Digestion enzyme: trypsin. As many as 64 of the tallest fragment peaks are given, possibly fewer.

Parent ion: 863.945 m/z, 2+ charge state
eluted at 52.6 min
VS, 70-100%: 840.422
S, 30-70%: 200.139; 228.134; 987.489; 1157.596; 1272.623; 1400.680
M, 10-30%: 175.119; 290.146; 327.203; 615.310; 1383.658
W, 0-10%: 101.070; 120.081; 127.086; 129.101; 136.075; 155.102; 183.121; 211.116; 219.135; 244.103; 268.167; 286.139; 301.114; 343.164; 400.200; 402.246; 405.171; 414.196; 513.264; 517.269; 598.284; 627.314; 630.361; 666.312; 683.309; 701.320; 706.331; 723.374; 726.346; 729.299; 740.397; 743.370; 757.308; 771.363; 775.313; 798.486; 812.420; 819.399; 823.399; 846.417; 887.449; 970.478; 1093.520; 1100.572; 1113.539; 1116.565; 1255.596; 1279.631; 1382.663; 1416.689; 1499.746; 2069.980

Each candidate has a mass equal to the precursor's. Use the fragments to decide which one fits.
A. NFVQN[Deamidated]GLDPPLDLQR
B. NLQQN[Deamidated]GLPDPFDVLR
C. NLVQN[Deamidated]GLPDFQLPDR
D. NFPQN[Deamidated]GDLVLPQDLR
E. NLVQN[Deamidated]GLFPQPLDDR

Which one? E, NLVQN[Deamidated]GLFPQPLDDR. Count of matched b and y ions: 1 for A, 3 for B, 12 for C, 1 for D and 16 for E.

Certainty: secure, 99%
Assigned peaks: 175.12 (y_1) | 290.15 (y_2) | 405.17 (y_3) | 615.31 (y_5) | 743.37 (y_6) | 840.42 (y_7) | 987.49 (y_8) | 1100.57 (y_9) | 1157.60 (y_10) | 1272.62 (y_11) | 1400.68 (y_12) | 1499.75 (y_13) | 228.13 (b_2) | 327.20 (b_3) | 627.31 (b_6) | 740.40 (b_7) | 598.28 (y_5-NH3) | 726.35 (y_6-NH3) | 823.40 (y_7-NH3) | 1255.60 (y_11-NH3) | 1382.66 (y_12-H2O) | 1383.66 (y_12-NH3) | 723.37 (b_7-NH3) | 200.14 (a_2) | 286.14 (internal-N[Deamidated]GL) | 301.11 (internal-QN[Deamidated]G) | 343.16 (internal-VQN[Deamidated]) | 414.20 (internal-QN[Deamidated]GL) | 666.31 (internal-PQPLDD) | 101.07 (immonium Q) | 120.08 (immonium F)